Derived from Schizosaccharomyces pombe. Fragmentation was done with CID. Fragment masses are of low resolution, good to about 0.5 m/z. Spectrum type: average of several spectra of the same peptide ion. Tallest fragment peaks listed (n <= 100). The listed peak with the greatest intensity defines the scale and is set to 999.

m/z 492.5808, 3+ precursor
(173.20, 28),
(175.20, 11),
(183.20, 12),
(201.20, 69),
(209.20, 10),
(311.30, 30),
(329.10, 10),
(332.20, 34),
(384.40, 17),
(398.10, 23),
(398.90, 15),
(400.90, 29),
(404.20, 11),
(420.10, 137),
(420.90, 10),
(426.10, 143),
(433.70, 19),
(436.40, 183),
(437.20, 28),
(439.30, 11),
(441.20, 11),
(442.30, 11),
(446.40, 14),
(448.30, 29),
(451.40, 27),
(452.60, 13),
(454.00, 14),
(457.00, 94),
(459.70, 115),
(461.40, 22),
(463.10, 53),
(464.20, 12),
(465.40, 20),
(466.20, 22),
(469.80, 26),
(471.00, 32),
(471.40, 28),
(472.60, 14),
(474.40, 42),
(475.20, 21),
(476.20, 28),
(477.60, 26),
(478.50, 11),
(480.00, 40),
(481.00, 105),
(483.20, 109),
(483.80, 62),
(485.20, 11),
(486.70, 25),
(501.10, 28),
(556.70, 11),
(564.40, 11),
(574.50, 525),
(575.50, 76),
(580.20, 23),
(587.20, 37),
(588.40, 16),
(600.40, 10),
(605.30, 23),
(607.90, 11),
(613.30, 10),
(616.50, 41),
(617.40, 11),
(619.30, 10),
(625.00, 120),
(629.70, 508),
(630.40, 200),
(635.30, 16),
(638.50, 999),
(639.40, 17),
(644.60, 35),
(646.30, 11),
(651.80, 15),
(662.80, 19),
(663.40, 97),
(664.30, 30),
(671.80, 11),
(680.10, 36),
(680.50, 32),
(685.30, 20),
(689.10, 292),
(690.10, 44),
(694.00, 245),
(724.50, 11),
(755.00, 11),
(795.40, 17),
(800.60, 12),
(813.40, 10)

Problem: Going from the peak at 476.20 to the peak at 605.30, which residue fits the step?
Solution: Here the gap is 129.10, a match for glutamate (E) with its residue mass of 129.04.

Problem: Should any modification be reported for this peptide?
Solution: No, there is none to report.

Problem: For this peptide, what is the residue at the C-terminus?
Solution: Arginine, R.

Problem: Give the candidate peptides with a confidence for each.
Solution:
- VTQFEAHPDYIR [99%]

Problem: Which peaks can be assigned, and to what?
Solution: 173.20 (a2), 201.20 (b2), 400.90 (y6^2), 426.10 (y10^3), 436.40 (y7^2), 451.40 (y3), 459.70 (y11^3), 476.20 (b4), 574.50 (y9^2), 605.30 (b5), 629.70 (y10-H2O^2 or y10-NH3^2), 638.50 (y10^2), 663.40 (y5), 664.30 (y5 13C), 689.10 (y11^2)